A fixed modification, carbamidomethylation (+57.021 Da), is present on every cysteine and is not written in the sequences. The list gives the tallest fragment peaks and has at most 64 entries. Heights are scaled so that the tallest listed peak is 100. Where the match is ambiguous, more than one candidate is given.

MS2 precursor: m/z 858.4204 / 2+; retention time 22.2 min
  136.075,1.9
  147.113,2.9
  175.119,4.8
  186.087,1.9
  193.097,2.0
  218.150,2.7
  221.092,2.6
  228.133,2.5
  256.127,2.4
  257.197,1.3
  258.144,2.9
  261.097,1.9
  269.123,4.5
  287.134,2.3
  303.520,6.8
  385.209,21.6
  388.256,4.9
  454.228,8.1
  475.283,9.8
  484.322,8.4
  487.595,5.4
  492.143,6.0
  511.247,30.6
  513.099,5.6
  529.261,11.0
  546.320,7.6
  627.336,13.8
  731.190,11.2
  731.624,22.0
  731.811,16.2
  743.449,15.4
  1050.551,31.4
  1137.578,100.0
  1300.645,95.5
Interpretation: ANTEYSGYSATSPVIR (prob. 0.90)
Theoretical neutral mass: 1714.8162 Da
Backbone bonds with an ion: 8 of 15
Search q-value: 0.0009
Species: Chlamydomonas reinhardtii
Order not shown by the fragments: A1-N2, G7-S9, A10-S12, P13-I15
Identified fragments:
m/z 136.075: Y immonium
m/z 175.119: y1
m/z 186.087: b2
m/z 193.097: internal GY-CO
m/z 221.092: internal GY
m/z 269.123: b3-H2O
m/z 287.134: b3
m/z 385.209: internal TSPV
m/z 484.322: y4
m/z 743.449: y7
m/z 1050.551: y10
m/z 1137.578: y11
m/z 1300.645: y12

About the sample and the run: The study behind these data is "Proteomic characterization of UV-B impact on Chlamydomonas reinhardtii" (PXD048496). In terms of species, the sample is from Chlamydomonas reinhardtii. Recorded for this sample: material: cells, membrane-enriched pellet; treatment: control (UV-B blocked); time: 16 h; medium: High Salt Medium. Proteins were digested with trypsin. Data were collected on Q Exactive HF.